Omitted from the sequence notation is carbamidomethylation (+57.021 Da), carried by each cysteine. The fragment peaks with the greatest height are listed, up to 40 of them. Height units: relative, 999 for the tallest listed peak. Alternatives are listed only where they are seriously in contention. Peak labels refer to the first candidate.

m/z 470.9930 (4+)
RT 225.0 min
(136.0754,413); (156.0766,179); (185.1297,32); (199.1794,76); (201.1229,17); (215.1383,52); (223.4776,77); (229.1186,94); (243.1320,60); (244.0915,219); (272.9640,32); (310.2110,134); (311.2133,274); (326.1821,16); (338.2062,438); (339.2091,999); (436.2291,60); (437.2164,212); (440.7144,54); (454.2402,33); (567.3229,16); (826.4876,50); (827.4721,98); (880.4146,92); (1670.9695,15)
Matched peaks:
156.0766	y1
326.1821	y3
454.2402	y4
567.3229	y5
201.1229	b2
880.4146	b8
440.7144	b8++
436.2291	y4-H2O
437.2164	y4-NH3
136.0754	immonium Y
Assignment: LSNHDIEALASYIQGLH
P(correct): 90%
Mods: none | Molecular formula: C83H129N23O27 | Calculated mass: 1879.9428 Da | Matched intensity: 29% | Backbone bonds with an ion: 6 of 16 | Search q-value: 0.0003 | From protein: Cytochrome c4 (cc, Q88RK3) | Location: 189-205 | Species: Pseudomonas putida

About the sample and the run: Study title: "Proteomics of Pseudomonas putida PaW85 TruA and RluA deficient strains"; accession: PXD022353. The sample originates from Pseudomonas putida KT2440. Protease used: trypsin. Measured on LTQ Orbitrap XL.